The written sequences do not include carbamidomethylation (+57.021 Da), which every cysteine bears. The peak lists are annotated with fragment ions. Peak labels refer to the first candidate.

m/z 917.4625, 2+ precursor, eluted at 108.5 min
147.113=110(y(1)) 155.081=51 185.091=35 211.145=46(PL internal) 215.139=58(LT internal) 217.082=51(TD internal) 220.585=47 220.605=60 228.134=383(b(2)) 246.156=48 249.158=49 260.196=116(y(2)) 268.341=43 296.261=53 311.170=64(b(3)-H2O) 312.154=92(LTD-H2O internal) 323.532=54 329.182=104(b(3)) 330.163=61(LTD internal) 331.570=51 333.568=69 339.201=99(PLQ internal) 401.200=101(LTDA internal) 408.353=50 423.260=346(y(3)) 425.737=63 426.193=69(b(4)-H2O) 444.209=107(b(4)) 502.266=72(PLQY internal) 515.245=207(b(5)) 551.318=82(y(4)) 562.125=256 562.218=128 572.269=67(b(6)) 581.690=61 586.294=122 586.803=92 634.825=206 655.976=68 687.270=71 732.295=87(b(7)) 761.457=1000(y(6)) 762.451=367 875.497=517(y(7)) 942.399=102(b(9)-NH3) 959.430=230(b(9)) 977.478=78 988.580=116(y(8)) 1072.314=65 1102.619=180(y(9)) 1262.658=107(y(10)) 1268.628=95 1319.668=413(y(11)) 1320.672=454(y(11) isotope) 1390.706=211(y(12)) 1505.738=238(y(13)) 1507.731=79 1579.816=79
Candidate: (carb)-ALTDAGCNLNPLQYIK
Confidence in the match: confident
Lower-ranked matches: none in contention
PTMs: carbamylation on the N-terminus | Elemental formula: C79H128N22O26S | Precursor mass error: +0.7 ppm | Cleavages seen: 13 of 15 | Precursor neutral mass: 1832.910 Da

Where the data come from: Derived from Homo sapiens. The sample: strain: NB4; material: cells; medium: RPMI-1640; method: label-free nanoLC-MS/MS, Q Exactive, Top10 HCD. The proteins underwent trypsin digestion. Fragmentation technique: HCD.